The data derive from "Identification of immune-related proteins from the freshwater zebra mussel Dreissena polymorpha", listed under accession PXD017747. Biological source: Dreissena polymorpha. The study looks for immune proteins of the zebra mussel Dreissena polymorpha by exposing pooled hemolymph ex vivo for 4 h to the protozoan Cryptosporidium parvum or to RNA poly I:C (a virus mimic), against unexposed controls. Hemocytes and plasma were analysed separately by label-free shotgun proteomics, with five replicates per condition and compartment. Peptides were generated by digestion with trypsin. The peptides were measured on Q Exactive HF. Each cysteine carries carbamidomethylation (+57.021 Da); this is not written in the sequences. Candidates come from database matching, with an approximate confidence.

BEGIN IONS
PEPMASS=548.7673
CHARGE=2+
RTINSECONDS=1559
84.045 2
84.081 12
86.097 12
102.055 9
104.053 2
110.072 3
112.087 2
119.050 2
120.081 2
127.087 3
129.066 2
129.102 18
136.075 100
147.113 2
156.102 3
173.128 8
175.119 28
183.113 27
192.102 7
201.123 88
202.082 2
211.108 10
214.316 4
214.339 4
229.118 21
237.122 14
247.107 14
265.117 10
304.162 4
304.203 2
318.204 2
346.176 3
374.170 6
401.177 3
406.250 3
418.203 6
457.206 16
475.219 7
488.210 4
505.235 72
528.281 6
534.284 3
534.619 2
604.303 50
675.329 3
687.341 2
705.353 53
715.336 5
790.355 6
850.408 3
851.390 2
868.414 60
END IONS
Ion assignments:
175.119  y1 +R
304.162  y2 +E
418.203  y3 +N
505.235  y4 +S
604.303  y5 +V
705.353  y6 +T
868.414  y7 +Y
229.118  b2 +EV
401.177  y3-NH3
488.210  y4-NH3
687.341  y6-H2O
850.408  y7-H2O
851.390  y7-NH3
211.108  b2-H2O
374.170  b3-H2O
475.219  b4-H2O
102.055  a1
201.123  a2
202.082  internal SN
237.122  internal YT-CO
247.107  internal YT-H2O
265.117  internal YT
84.045  imm. E-H2O
112.087  imm. R-NH3
136.075  imm. Y
Peptide call: EVYTVSNER
Confidence: 0.99
Competing matches: none found
PTMs: none | Mass error: +0.4 ppm | Intensity explained: 78% | Bonds covered: 7 of 8 | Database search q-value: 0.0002 | Organism: Dreissena polymorpha | Neutral mass: 1095.520 Da